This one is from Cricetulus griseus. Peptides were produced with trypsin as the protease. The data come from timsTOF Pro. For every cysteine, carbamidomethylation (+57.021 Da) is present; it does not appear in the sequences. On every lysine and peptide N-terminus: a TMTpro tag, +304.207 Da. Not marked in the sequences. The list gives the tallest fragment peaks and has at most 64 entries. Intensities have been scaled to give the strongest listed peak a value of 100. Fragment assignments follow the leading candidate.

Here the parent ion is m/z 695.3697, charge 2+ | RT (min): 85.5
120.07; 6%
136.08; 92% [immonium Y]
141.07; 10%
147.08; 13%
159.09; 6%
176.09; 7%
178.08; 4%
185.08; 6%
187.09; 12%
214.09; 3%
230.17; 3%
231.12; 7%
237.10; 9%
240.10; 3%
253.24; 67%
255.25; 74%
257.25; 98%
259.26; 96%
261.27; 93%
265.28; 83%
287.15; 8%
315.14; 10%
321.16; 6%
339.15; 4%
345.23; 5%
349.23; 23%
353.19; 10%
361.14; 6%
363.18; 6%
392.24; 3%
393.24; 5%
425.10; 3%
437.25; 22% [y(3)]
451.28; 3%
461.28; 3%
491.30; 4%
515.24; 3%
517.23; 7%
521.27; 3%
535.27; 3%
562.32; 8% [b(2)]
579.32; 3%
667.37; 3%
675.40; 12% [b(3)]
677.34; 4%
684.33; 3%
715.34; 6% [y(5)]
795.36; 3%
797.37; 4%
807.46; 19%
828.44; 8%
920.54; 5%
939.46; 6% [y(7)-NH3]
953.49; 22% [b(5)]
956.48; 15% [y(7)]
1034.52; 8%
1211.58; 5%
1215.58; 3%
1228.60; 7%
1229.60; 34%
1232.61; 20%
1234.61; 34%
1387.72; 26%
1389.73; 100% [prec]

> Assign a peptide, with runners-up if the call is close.
EQIYDVYR
Match probability: 90%
Other contenders: none

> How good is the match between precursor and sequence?
We calculate m/z 695.3703, so the error is -0.9 ppm.

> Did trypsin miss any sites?
Missed cleavages: none.

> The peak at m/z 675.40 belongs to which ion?
m/z 675.40 is assigned as b(3), that is, the first 3 residues (EQI), charge 1+.

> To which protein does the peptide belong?
Eukaryotic initiation factor 4A-III (Eif4a3, A0A8C2QNE7), residues 199 to 206 (shared; other genes: 1).